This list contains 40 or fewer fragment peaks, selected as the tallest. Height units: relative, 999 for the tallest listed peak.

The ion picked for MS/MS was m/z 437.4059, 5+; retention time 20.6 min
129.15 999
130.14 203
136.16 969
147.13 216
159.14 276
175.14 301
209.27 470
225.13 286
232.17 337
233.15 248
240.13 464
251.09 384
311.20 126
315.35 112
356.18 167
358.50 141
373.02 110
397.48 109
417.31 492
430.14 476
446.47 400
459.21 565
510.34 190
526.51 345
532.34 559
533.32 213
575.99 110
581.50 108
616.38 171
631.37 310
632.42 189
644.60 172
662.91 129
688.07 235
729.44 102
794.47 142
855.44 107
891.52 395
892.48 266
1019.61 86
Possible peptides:
- EQADYCVSHMKPYVDGKGR (99%)
Elemental formula: C93H143N27O30S2
Calculated monoisotopic mass: 2181.9936 Da
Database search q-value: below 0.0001
Protein: Spectrin alpha chain, non-erythrocytic 1 (Sptan1, P16546)
Organism: Mus musculus
Neutral mass: 2181.993 Da
Annotated peaks:
129.15 999 n/a
130.14 203 n/a
136.16 969 Y immonium
147.13 216 n/a
159.14 276 n/a
175.14 301 y1
209.27 470 y4++
225.13 286 n/a
232.17 337 y2
233.15 248 n/a
240.13 464 b2-H2O
251.09 384 n/a
311.20 126 b3-H2O
315.35 112 n/a
356.18 167 n/a
358.50 141 n/a
373.02 110 n/a
397.48 109 n/a
417.31 492 y4
430.14 476 y11+++
446.47 400 y8++
459.21 565 y12+++
510.34 190 y9++
526.51 345 y14+++
532.34 559 y5
533.32 213 y5 iso1
575.99 110 y10++
581.50 108 n/a
616.38 171 n/a
631.37 310 y6
632.42 189 n/a
644.60 172 y11++
662.91 129 n/a
688.07 235 y12++
729.44 102 n/a
794.47 142 y7
855.44 107 n/a
891.52 395 y8
892.48 266 y8 iso1
1019.61 86 y9

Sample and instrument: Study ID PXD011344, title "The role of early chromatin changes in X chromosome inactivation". The sample is from Mus musculus. Recorded for this sample: strain: TX1072 female embryonic stem cell line or derived clone; material: embryonic stem cell nuclear extract; extract: anti-FLAG immunoprecipitation, on-bead digest. Enzymatic digestion was performed using trypsin. Mass spectrometer: Orbitrap Fusion. Fragmentation method: HCD. Fragments were measured at unit resolution, so match them within 0.5 m/z.